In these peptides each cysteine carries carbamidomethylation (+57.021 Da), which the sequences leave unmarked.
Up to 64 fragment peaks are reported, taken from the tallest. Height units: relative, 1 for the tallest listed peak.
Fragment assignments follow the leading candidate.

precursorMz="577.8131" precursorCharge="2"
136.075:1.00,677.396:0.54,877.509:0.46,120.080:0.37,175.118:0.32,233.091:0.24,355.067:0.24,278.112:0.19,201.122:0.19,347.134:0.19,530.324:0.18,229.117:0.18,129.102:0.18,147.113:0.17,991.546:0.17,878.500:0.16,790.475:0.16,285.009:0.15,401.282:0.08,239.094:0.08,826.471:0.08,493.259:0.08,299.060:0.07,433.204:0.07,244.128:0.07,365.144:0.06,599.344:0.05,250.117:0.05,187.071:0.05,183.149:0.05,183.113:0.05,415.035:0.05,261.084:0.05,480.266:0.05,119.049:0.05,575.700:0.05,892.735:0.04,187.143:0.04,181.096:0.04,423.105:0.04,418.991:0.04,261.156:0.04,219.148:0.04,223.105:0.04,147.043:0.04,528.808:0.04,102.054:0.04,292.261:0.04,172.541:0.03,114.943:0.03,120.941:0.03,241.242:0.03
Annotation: 102.054 is E immonium; 120.080 is F immonium; 136.075 is Y immonium; 175.118 is y1; 183.113 is internal SL-H2O; 201.122 is internal SL; 250.117 is a2; 261.084 is b2-NH3; 261.156 is internal LF; 278.112 is b2; 347.134 is b3-H2O; 365.144 is b3; 401.282 is y3; 530.324 is y4; 677.396 is y5; 790.475 is y6; 877.509 is y7; 991.546 is y8
ID: YNSLFELIR
Certainty: 0.99
Not ruled out: none
Elemental formula: C54H83N13O15
Calculated mass: 1153.6132 Da
Intensity explained: 61%
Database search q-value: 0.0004
From protein: HEAT repeat-containing protein 1 homolog (heatr1, Q54ML4)
Residues: 1190-1198
Precursor neutral mass: 1153.612 Da
Stretches of unproven order: none

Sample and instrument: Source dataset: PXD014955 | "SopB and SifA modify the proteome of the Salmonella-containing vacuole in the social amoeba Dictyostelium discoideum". The study's record names Dictyostelium discoideum and Salmonella enterica subsp. enterica serovar Typhimurium str. 14028S. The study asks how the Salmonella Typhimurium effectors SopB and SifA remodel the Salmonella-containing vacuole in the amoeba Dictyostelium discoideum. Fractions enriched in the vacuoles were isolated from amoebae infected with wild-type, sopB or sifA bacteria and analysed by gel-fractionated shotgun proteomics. Recorded for this sample: fraction: gel slice 3. The protease here was trypsin. Precursors were fragmented using HCD; instrument: Q Exactive.